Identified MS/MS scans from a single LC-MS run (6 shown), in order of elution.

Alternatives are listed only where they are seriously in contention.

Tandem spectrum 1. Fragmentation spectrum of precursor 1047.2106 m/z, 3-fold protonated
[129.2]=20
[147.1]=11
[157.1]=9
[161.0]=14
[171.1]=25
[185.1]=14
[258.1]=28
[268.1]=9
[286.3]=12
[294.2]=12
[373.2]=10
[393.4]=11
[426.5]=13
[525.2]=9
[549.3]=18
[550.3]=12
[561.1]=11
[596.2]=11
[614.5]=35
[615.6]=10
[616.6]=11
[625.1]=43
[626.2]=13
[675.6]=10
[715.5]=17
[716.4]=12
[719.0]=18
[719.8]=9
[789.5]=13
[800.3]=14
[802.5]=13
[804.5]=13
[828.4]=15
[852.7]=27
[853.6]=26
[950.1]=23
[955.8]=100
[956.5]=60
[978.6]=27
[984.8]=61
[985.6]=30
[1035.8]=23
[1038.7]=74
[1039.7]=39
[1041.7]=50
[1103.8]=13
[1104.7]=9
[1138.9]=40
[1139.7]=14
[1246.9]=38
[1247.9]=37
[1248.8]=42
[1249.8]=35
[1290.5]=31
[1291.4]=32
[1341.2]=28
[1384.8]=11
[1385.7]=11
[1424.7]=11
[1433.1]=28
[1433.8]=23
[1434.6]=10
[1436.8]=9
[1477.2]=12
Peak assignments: y1 = 147.1, y5 = 614.5, y6 = 715.5, y9 = 1038.7, y11 = 1248.8, y11^2 = 625.1, y12^2 = 675.6, y13 = 1436.8, y13^2 = 719.0, y21^2 = 1138.9, y23^2 = 1246.9, y24^2 = 1290.5, y27^2 = 1433.1, y27^3 = 955.8, y28^3 = 984.8, b4 = 373.2, y1-H2O = 129.2, y2-NH3 = 286.3, b2-H2O = 171.1, b3-H2O = 258.1, y7 or b17^2 = 852.7, p-H2O^3 = 1041.7, y5 isotope = 615.6, y9 isotope = 1039.7, y11 isotope = 1249.8
Shortlist: {"STSPSTSSEAEPVKTVDSTPLSVHTPTLRK": "90%"}
Monoisotopic mass: 3138.6045 Da; Explained intensity: 55%; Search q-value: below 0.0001; Organism: Homo sapiens

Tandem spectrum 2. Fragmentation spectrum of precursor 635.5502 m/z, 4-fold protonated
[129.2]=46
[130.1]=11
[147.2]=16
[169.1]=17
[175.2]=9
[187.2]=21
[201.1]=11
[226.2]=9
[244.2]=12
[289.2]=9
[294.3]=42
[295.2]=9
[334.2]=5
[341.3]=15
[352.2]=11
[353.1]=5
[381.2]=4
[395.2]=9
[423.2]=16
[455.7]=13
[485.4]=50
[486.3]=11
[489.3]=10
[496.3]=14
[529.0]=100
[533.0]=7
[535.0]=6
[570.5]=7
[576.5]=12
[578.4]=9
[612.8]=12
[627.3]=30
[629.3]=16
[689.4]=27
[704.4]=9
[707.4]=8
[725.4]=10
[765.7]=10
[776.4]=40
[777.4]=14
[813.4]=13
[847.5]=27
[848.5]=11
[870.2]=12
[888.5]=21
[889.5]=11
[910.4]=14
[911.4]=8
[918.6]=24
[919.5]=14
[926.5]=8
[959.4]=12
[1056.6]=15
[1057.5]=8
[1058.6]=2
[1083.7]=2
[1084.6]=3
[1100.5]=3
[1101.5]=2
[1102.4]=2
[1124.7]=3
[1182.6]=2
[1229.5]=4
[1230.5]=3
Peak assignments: y1 = 147.2, y2 = 294.3, y4 = 496.3, y5 = 627.3, y6 = 813.4, y7 = 910.4, y7^2 = 455.7, y9 = 1100.5, y10 = 1229.5, y13^3 = 529.0, y15^2 = 870.2, y16^2 = 918.6, y16^3 = 612.8, y19^2 = 1083.7, y20^3 = 765.7, b4 = 489.3, b6 = 704.4, b11 = 1182.6, b11^3 = 395.2, y1-H2O = 129.2, y7 isotope = 911.4, y9 isotope = 1101.5, y10 isotope = 1230.5
Shortlist: {"MNKDSKPPGNLKECSPWMSDFK": "90%"}
Organism: Homo sapiens

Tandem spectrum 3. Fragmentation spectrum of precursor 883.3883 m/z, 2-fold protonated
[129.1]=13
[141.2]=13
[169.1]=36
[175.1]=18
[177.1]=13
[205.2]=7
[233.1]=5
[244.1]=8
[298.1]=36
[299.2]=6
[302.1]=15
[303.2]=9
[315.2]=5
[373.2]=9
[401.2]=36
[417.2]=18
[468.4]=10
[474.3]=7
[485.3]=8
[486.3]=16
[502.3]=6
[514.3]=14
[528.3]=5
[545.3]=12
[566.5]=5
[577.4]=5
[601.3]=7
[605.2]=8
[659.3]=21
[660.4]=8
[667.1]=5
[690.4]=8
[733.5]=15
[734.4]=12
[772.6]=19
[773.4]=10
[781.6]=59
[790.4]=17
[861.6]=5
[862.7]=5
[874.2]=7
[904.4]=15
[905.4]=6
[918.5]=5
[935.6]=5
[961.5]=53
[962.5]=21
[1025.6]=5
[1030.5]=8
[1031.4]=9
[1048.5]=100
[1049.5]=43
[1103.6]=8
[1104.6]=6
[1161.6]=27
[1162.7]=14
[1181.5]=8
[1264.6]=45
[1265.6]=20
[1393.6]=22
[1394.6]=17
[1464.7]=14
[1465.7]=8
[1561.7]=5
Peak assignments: y1 = 175.1, y2 = 303.2, y3 = 417.2, y4 = 545.3, y5 = 659.3, y6 = 790.4, y7 = 904.4, y8 = 961.5, y9 = 1048.5, y10 = 1161.6, y11 = 1264.6, y12 = 1393.6, y13 = 1464.7, y14 = 1561.7, y14^2 = 781.6, b2 = 205.2, b3 = 302.1, b4 = 373.2, b5 = 502.3, b6 = 605.2, y4-NH3 = 528.3, y6-NH3 = 773.4, y9-H2O = 1030.5, y9-NH3 = 1031.4, a2 = 177.1, a5 = 474.3, a6 = 577.4, a7 = 690.4, y5 isotope = 660.4, y7 isotope = 905.4, y8 isotope = 962.5, y9 isotope = 1049.5, y10 isotope = 1162.7, y11 isotope = 1265.6, y12 isotope = 1394.6, y13 isotope = 1465.7
Shortlist: {"GFPAECISGNMNQNQR": "90%"}
Organism: Homo sapiens

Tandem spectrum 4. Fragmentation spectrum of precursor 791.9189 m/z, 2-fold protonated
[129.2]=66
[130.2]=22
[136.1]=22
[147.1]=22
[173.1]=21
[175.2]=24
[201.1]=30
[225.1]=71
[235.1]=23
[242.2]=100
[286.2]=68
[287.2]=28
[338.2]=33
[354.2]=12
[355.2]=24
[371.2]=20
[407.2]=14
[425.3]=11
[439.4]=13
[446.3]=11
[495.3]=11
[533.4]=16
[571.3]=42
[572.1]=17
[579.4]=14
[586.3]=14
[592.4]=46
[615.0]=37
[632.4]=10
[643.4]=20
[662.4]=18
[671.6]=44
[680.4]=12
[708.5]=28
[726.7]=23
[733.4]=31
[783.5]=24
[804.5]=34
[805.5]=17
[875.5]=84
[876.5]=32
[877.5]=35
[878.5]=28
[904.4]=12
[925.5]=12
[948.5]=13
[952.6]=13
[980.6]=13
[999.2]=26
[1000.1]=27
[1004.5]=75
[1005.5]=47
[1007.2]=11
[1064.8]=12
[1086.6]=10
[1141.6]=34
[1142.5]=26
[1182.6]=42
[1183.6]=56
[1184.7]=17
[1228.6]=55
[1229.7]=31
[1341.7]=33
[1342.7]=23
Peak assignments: y1 = 175.2, y4 = 446.3, y6 = 662.4, y7 = 733.4, y8 = 804.5, y9 = 875.5, y10 = 1004.5, y11 = 1141.6, y11^2 = 571.3, y12 = 1228.6, y12^2 = 615.0, y13 = 1341.7, y13^2 = 671.6, b2 = 242.2, b3 = 355.2, b5 = 579.4, b6 = 708.5, b2-NH3 = 225.1, b3-NH3 = 338.2, b4-NH3 = 425.3, b9-NH3 = 904.4, a6 = 680.4, y8 isotope = 805.5, y9 isotope = 876.5, y10 isotope = 1005.5, y11 isotope = 1142.5, y12 isotope = 1229.7, y13 isotope = 1342.7
Shortlist: {"LQISHEAAACITGLR": "90%"}
Organism: Homo sapiens

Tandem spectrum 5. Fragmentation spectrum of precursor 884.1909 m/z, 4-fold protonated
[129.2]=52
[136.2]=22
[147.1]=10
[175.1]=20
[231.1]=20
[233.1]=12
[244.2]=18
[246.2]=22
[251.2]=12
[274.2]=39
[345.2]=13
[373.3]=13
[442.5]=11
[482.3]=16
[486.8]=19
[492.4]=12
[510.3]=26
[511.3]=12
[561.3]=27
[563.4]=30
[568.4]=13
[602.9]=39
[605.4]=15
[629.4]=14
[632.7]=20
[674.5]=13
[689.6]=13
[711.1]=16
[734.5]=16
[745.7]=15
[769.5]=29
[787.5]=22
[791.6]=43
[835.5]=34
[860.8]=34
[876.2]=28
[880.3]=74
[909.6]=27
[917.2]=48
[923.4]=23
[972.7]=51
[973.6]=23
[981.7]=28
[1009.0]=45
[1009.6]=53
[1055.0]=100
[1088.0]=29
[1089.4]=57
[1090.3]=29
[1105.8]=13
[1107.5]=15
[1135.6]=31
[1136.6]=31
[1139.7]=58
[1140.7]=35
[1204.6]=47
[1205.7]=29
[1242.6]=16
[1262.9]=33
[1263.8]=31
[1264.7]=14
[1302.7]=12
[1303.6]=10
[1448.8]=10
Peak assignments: y2 = 246.2, y4 = 492.4, y5 = 605.4, y6 = 734.5, y7 = 835.5, y8 = 972.7, y8^2 = 486.8, y9 = 1135.6, y10 = 1263.8, y10^2 = 632.7, y12^2 = 745.7, y14^2 = 860.8, y15^2 = 917.2, y18^2 = 1089.4, y19^2 = 1139.7, y21^2 = 1262.9, y26^3 = 1009.0, y27^3 = 1055.0, y28^3 = 1088.0, b3 = 274.2, b4 = 373.3, b5 = 510.3, b8 = 769.5, b11^2 = 563.4, b15^2 = 787.5, b11-H2O = 1107.5, a2 = 147.1, a5 = 482.3, b2 or y1 = 175.1, Imm-Y = 136.2, y8 isotope = 973.6, y10 isotope = 1264.7
Shortlist: {"ACVVHGSDLKDMTSEQLDDILKYHTEIVFAR": "90%"}
Organism: Homo sapiens

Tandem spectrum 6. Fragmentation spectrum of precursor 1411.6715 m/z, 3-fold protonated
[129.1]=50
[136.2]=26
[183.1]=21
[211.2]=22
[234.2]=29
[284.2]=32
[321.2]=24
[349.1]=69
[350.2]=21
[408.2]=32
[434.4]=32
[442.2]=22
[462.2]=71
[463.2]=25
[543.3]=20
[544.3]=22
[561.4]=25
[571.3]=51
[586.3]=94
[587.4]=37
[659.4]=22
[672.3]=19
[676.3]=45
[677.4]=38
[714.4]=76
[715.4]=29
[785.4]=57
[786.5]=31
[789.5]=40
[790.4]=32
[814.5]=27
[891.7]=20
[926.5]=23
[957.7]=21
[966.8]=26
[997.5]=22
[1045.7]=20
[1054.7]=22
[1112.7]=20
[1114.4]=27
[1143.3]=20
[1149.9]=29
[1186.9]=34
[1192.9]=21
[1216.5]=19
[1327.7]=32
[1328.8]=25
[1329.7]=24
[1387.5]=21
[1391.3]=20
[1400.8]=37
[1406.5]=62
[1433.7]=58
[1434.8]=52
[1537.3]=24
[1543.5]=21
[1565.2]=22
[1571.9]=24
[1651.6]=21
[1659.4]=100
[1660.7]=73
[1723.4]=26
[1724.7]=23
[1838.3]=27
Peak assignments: y2 = 234.2, y3 = 321.2, y4 = 408.2, y5 = 571.3, y13 = 1433.7, y19^2 = 1045.7, y22^2 = 1216.5, y25^2 = 1387.5, y32^3 = 1186.9, b3 = 349.1, b4 = 462.2, b5 = 561.4, b6 = 676.3, b7 = 789.5, b25^2 = 1400.8, y1-H2O = 129.1, b5-NH3 = 544.3, b6-NH3 = 659.4, b9-NH3 = 997.5, b14-NH3 = 1571.9, b21-H2O^2 = 1149.9, b10^2 or b5-H2O = 543.3, b17^2 or b26^3 = 966.8, Imm-Y = 136.2, b3 isotope = 350.2, b4 isotope = 463.2, y13 isotope = 1434.8
Shortlist: {"SFNIVDIKPANMEELTEVITAAEFHPNSCNTFVYSSSK": "90%"}
Organism: Homo sapiens

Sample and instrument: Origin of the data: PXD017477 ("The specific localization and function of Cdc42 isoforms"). The biological source of the sample is Homo sapiens. The sample: strain: HEK; material: cell lysate; extract: GFP-Trap immunoprecipitation, on-bead trypsin/LysC digest; time: 2 days after transfection. Protein cleavage by trypsin. Recorded with HCD fragmentation (instrument: Orbitrap Fusion). MS2 resolution: low (0.5 m/z tolerance).